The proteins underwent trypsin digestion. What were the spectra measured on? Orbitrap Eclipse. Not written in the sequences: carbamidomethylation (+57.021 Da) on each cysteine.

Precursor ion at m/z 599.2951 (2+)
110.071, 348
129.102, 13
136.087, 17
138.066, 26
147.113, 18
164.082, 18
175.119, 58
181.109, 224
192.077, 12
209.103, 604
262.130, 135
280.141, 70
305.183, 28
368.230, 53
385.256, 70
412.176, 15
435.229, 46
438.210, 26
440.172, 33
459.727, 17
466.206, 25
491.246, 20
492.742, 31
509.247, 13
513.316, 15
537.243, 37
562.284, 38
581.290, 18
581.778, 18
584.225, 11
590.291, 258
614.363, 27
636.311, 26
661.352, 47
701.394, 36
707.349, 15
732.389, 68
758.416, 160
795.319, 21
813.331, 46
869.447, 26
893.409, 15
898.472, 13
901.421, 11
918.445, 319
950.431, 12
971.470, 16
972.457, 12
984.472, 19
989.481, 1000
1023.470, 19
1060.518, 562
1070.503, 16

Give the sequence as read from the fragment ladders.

The neutral mass is 1196.576 Da for the 2+ precursor at m/z 599.2951.

y ladder from the C-terminus, baseline water + proton = 19.018:
y1 175.119: +156.101 = R
y3 385.256: +210.137 = a gap that fits L/I + P (order open)
y4 513.316: +128.060 = Q
y5 614.363: +101.047 = T
y6 701.394: +87.031 = S
y7 758.416: +57.022 = G
y8 918.445: +160.029 = C(+57.02)
y9 989.481: +71.036 = A
y10 1060.518: +71.037 = A
Difference between MH+ and the last y ion: 137.06 = H

b series, read from the N-terminus, beginning at a proton (1.007):
b2 209.103: +208.096 = a gap that fits A + H (order open)
b3 280.141: +71.038 = A
b4 440.172: +160.031 = C(+57.02)
b6 584.225: +144.053 = a gap that fits G + S (order open)
b8 813.331: +229.106 = a gap that fits Q + T (order open)
b10 1023.470: +210.139 = a gap that fits L/I + P (order open)
Whole peptide (MH+, less water) minus the last b ion: 156.10 = R

These singly charged ions give only part of the sequence: HAACGSTQ[210.139]R.

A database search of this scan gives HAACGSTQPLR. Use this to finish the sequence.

- PL: calculated 210.137, observed 210.139
Peptide mass: 1196.572 Da (calculated).

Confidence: 99%
Ions assigned:
ion	m/z
y9	989.481
b2	209.103
y10	1060.518
imm. H	110.071
y8	918.445
precursor-H2O++	590.291
a2	181.109
y7	758.416
b3-H2O	262.130
b3	280.141
y3	385.256
y1	175.119
y3-NH3	368.230
b8	813.331
y6	701.394
b4	440.172
y5	614.363
b8-H2O	795.319
b10	1023.470
y8++	459.727
y9-H2O	971.470
y4	513.316
a4	412.176
y9-NH3	972.457
b6	584.225
y8-NH3	901.421